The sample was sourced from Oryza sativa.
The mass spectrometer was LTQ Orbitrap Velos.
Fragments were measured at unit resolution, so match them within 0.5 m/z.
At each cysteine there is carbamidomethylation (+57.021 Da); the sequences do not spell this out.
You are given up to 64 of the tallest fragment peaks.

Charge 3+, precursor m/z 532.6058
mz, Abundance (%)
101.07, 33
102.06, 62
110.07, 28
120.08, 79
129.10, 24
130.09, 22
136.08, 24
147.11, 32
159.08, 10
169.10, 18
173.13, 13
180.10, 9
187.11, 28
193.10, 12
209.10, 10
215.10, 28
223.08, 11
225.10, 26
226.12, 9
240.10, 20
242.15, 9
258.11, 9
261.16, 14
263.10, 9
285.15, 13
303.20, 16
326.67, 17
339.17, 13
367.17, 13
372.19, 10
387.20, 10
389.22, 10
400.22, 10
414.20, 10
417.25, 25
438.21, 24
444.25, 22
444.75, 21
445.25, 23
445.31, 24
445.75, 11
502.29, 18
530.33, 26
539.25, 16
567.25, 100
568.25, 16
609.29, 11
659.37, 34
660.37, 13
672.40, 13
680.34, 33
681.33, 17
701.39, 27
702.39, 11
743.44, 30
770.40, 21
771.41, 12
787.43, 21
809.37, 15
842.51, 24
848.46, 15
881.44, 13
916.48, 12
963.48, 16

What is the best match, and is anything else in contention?
- KM(ox)EQM(ox)EQTIARAK (firm)

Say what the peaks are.
101.07 a1; 129.10 y1-18; 147.11 y1; 223.08 y4(2+); 258.11 b2-18; 387.20 b3-18; 445.31 y4; 567.25 b9-18(2+); 659.37 y6; 660.37 y6 M+1; 680.34 b5; 681.33 b5 M+1; 787.43 y7; 809.37 b6; 916.48 y8